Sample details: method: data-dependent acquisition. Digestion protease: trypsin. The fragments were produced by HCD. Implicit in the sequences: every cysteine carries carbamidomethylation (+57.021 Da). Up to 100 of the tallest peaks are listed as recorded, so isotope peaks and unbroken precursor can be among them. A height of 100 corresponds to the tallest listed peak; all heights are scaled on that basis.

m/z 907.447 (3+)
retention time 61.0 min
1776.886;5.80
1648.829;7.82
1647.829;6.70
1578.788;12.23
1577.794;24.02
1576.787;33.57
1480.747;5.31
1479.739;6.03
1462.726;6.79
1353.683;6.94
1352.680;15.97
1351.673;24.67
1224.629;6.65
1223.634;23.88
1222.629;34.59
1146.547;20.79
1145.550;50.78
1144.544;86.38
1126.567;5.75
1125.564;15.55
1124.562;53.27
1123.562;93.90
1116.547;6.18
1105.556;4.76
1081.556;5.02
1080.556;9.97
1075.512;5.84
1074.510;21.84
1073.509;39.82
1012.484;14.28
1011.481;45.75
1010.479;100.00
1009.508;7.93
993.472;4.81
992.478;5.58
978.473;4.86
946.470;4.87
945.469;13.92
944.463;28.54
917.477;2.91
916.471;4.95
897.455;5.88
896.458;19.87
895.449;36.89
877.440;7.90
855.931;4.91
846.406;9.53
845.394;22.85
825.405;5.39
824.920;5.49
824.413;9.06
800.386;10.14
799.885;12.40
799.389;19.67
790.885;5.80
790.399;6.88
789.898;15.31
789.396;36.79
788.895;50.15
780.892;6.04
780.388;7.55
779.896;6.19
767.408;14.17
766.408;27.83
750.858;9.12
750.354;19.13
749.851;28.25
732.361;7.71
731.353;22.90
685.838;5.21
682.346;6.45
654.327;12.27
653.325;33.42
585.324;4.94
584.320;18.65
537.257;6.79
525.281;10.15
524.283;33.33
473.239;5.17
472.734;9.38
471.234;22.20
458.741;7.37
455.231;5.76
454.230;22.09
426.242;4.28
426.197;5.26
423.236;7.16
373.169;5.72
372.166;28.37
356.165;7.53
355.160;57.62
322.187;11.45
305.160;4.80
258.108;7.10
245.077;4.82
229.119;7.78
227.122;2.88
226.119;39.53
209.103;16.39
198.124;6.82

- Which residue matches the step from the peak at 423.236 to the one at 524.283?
  Spacing 101.047 -> threonine (T), residue mass 101.048.

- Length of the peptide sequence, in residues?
  Residue count: 23.

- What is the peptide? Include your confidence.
  AHYVLM(+15.99)NVEAPQEVIDELETTFR - firm, 99%

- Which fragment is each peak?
  198.12 → int. PQ-CO
209.10 → b2
226.12 → int. PQ
227.12 → int. PQ+i
229.12 → int. VE
245.08 → int. DE
258.11 → int. QE
305.16 → y2-NH3
322.19 → y2
355.16 → int. PQE
356.17 → int. PQE+i
372.17 → b3
373.17 → b3+i
423.24 → y3
426.20 → int. EAPQ
454.23 → int. PQEV
455.23 → int. PQEV+i
471.23 → b4
472.73 → b8²⁺
473.24 → b8²⁺+i
524.28 → y4
537.26 → b9²⁺
584.32 → b5
585.32 → b5+i
653.33 → y5
654.33 → y5+i
731.35 → b6
732.36 → b6+i
749.85 → b13²⁺
750.35 → b13²⁺+i
750.86 → b13²⁺+2i
766.41 → y6
767.41 → y6+i
779.90 → y13-H2O²⁺
780.39 → y13-NH3²⁺
780.89 → y13-NH3²⁺+i
788.90 → y13²⁺
789.40 → y13²⁺+i
789.90 → y13²⁺+2i
790.40 → y13²⁺+3i
799.39 → b14²⁺
799.89 → b14²⁺+i
800.39 → b14²⁺+2i
824.41 → y14²⁺
824.92 → y14²⁺+i
845.39 → b7
855.93 → b15²⁺
877.44 → y7-H2O
895.45 → y7
896.46 → y7+i
897.46 → y7+2i
916.47 → a8
917.48 → a8+i
944.46 → b8
945.47 → b8+i
946.47 → b8+2i
992.48 → y8-H2O
993.47 → y8-H2O+i
1009.51 → b9-CH4SO
1010.48 → y8
1011.48 → y8+i
1012.48 → y8+2i
1073.51 → b9
1074.51 → b9+i
1075.51 → b9+2i
1105.56 → y9-H2O
1116.55 → y19-H2O²⁺
1123.56 → y9
1124.56 → y9+i
1125.56 → y9+2i
1126.57 → y9+3i
1144.54 → b10
1145.55 → b10+i
1146.55 → b10+2i
1222.63 → y10
1223.63 → y10+i
1224.63 → y10+2i
1351.67 → y11
1352.68 → y11+i
1353.68 → y11+2i
1479.74 → y12
1480.75 → y12+i
1576.79 → y13
1577.79 → y13+i
1578.79 → y13+2i
1647.83 → y14
1648.83 → y14+i

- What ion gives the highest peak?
  The peak at m/z 1010.479 is assigned to y8, which represents the last 8 residues (DELETTFR), charge 1+.

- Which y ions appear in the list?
  y2, y3, y4, y5, y6, y7, y8, y9, y10, y11, y12, y13 and y14.

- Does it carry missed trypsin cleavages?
  It has none.